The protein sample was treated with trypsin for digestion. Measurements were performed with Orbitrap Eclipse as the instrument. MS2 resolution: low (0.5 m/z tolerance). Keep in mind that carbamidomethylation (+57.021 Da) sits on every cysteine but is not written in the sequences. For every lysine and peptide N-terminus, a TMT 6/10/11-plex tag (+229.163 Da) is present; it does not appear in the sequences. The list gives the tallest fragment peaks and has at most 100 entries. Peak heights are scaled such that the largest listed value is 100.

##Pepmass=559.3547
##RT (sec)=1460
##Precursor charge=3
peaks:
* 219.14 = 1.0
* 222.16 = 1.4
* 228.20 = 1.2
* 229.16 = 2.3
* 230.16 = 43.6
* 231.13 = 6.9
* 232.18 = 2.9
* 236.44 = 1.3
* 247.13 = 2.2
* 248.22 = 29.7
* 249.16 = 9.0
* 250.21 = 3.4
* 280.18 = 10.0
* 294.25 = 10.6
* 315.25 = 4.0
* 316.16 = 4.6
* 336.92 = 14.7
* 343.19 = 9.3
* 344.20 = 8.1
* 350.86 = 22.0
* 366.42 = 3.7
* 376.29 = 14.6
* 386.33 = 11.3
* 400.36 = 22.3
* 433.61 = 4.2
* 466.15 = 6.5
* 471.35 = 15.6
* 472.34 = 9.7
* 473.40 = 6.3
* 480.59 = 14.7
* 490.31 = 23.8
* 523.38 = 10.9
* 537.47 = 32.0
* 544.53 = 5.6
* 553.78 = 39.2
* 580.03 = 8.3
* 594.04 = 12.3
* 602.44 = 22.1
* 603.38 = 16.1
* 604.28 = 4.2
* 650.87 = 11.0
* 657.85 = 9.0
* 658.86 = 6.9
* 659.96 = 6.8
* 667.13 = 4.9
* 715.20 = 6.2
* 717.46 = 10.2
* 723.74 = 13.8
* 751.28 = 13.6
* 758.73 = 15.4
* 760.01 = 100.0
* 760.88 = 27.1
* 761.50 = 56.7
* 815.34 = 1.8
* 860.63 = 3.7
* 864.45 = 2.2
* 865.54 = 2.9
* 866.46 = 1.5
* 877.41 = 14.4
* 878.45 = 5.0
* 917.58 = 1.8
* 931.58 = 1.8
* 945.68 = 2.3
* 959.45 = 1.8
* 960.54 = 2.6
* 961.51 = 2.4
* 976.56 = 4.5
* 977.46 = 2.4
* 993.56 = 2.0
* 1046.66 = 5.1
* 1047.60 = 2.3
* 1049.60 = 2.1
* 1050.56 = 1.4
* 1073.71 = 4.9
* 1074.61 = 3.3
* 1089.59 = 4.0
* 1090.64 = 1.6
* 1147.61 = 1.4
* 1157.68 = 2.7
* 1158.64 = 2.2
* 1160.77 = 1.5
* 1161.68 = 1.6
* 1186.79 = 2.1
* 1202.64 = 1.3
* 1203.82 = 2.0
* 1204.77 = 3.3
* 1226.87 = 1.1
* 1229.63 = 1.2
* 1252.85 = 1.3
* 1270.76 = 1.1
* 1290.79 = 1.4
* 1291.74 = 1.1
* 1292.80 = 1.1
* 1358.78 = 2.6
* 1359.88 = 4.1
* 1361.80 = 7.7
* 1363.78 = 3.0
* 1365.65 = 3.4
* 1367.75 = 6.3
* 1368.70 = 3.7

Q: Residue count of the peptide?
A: 8 residues in total.

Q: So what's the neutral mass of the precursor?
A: 1675.042 Da; that is (m/z − 1.00728) times 3.

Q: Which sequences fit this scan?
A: KLVCNINK (99%)

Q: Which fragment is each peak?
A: 376.29 = y1, 490.31 = y2, 717.46 = y4, 877.41 = y5, 976.56 = y6, 1089.59 = y7, 294.25 = b1²⁺, 400.36 = b3²⁺, 480.59 = b4²⁺, 1073.71 = b5, 537.47 = b5²⁺, 1186.79 = b6, 594.04 = b6²⁺, 650.87 = b7²⁺, 471.35 = b4-H2O²⁺, 350.86 = b2²⁺ or y4-NH3²⁺, 553.78 = parent-H2O³⁺, 878.45 = y5 isotope, 977.46 = y6 isotope, 1074.61 = b5 isotope, 1090.64 = y7 isotope

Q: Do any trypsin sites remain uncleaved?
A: Yes; the enzyme missed 1, after K1.

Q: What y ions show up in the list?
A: y1, y2, y4, y5, y6 and y7.